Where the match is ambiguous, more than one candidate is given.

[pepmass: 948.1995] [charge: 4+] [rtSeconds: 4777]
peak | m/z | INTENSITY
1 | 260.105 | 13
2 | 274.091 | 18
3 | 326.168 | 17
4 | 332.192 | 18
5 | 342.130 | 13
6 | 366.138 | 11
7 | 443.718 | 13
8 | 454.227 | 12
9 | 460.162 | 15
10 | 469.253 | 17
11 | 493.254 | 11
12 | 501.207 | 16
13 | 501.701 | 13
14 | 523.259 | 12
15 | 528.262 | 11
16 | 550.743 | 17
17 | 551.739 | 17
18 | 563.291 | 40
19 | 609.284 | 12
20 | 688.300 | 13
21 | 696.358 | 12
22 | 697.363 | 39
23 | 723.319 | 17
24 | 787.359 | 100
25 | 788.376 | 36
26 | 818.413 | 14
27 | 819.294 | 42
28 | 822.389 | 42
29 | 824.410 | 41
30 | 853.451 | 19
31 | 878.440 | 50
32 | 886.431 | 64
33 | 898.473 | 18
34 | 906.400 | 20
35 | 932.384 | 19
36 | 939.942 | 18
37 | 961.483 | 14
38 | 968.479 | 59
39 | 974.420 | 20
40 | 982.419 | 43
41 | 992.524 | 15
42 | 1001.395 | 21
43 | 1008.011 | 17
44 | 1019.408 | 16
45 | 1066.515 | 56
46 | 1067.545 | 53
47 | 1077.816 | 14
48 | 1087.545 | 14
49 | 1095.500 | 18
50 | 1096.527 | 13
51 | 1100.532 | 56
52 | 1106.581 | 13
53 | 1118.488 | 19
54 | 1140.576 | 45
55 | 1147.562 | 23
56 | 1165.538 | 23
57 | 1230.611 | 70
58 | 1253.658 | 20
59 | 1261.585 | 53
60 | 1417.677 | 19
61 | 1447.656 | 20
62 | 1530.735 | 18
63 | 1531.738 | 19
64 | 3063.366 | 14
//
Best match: TPEVTC[+57.0215]VVVDVSQEDPEVQFNWYVDGVEVHNAK via the M+1 peak, possible, 60%; alternatively TPEVTC[+57.0215]VVVDVSQEDPEVQ[+0.9840]FNWYVDGVEVHNAK, unlikely, 20%; alternatively TPEVTC[+57.0215]VVVDVSQEDPEVQFN[+0.9840]WYVDGVEVHNAK, unlikely, 5%
From protein: Immunoglobulin heavy constant gamma 4 (IGHG4, P01861); Location: 136-168; Species: Homo sapiens; Observed mass: 3788.769 Da (M+1 peak)
Peak identities, assuming the first: int(PEV) (326.168), y3 (332.192), int(EDP) (342.130), int(PEVQ) (454.227), y4 (469.253), b5 (528.262), b6 (688.300), y6 (697.363), b7 (787.359), y8 (853.451), b8 (886.431), y9 (968.479), y10 (1067.545), b10 (1100.532), y11 (1230.611), y13 (1530.735), y13 13C (1531.738)

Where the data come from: Sample species: Homo sapiens. Conditions of this sample: material: urine; method: MStern blot, Q Exactive, 75 min gradient, DDA. Protein cleavage by trypsin. The data were collected using HCD fragmentation.